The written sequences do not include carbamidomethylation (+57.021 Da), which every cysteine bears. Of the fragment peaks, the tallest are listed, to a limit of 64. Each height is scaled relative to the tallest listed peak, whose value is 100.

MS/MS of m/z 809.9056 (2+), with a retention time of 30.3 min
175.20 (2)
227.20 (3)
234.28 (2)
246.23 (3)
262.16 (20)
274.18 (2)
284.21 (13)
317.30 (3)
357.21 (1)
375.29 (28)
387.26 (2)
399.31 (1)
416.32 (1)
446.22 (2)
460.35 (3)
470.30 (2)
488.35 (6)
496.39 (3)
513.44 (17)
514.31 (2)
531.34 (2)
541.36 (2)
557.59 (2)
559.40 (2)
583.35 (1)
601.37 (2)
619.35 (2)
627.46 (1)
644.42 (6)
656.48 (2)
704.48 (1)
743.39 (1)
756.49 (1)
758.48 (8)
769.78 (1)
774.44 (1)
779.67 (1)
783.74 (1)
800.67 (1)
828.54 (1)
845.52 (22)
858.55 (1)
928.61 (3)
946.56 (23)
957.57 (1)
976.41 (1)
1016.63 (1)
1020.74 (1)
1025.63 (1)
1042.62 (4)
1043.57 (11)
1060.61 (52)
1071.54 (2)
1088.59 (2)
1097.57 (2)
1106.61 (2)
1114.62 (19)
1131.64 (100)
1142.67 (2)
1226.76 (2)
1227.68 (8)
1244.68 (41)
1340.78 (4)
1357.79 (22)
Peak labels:
175.20 → y1
246.23 → y2
317.30 → y3
416.32 → y4
513.44 → y5
644.42 → y6
758.48 → y7
845.52 → y8
946.56 → y9
1060.61 → y10
1131.64 → y11
1244.68 → y12
1357.79 → y13
262.16 → b2
375.29 → b3
488.35 → b4
559.40 → b5
774.44 → b7
1106.61 → b10
496.39 → y5-NH3
928.61 → y9-H2O
1042.62 → y10-H2O
1043.57 → y10-NH3
1114.62 → y11-NH3
1227.68 → y12-NH3
1340.78 → y13-NH3
541.36 → b5-H2O
460.35 → a4
514.31 → y5 isotope
Sequence: TCLIANTSNMPVAAR, very high
Backbone bonds with an ion: 13 of 14
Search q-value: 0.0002
Measured neutral mass: 1617.797 Da

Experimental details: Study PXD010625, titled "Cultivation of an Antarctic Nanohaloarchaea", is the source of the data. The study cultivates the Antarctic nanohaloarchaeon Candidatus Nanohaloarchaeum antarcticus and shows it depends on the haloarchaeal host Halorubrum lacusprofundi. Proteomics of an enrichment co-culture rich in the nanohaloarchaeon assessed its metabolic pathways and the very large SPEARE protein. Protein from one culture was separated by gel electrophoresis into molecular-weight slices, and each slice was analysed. Recorded for this sample: run type: fraction series; organism: Candidatus Nanohaloarchaeum antarcticus with Halorubrum lacusprofundi (enrichment co-culture); material: cells (whole cell protein extract); extract: SDS-PAGE gel slice, in-gel trypsin digest; fraction: gel slice 95-175 kDa. Peptides were generated by digestion with trypsin. The measurements were made on Orbitrap Fusion Lumos. Fragment masses are of low resolution, good to about 0.5 m/z.